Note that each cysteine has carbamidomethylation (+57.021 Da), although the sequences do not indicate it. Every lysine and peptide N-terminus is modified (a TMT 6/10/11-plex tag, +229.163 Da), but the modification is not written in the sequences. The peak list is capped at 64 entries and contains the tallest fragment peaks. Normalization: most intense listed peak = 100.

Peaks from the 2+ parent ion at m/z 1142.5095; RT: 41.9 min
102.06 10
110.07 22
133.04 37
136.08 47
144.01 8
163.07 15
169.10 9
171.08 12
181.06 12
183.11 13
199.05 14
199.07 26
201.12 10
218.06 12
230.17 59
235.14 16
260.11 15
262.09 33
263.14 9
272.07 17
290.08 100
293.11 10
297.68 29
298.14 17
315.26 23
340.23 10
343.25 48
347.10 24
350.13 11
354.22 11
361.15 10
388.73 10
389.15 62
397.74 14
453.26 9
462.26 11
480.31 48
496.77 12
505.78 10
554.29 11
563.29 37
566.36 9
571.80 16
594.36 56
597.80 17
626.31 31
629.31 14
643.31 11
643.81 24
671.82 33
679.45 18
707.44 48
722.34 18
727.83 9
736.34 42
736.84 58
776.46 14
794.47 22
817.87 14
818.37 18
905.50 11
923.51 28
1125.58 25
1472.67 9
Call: IHNLSESDCGEYVCEVSG [0.99]
Molecular formula: C91[13C]4H147N24[15N]O36S2
Monoisotopic mass: 2282.9987 Da
Error: +2.5 ppm
Backbone bonds with an ion: 12 of 17
Precursor neutral mass: 2283.004 Da
Labelled peaks:
- 389.15: internal VCE
- 230.17: whole tag
- 736.84: b11++ M+1
- 594.36: b3
- 707.44: b4
- 343.25: b1
- 480.31: b2
- 136.08: immonium Y
- 736.34: b11++
- 133.04: immonium C(cam)
- 671.82: b10++
- 923.51: b6
- 1125.58: b8
- 347.10: internal CGE
- 315.26: a1
- 110.07: immonium H
- 794.47: b5
- 679.45: a4
- 818.37: b12++ M+1
- 163.07: y2
- 776.46: b5-H2O
- 817.87: b12++
- 350.13: internal GEY
- 643.31: b9++
- 905.50: b6-H2O
- 102.06: immonium E
- 566.36: a3

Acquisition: The sample was obtained from Mus musculus. Conditions of this sample: strain: C57BL/6 background; material: tibialis anterior muscle; health: mixed: healthy and Duchenne muscular dystrophy models; multiplexed genotypes: wild type, mdx, mdx52 (3 mice each); fraction: IEF fraction 18. Peptides were produced with trypsin as the protease. Tandem mass spectra were obtained on Q Exactive by means of HCD fragmentation.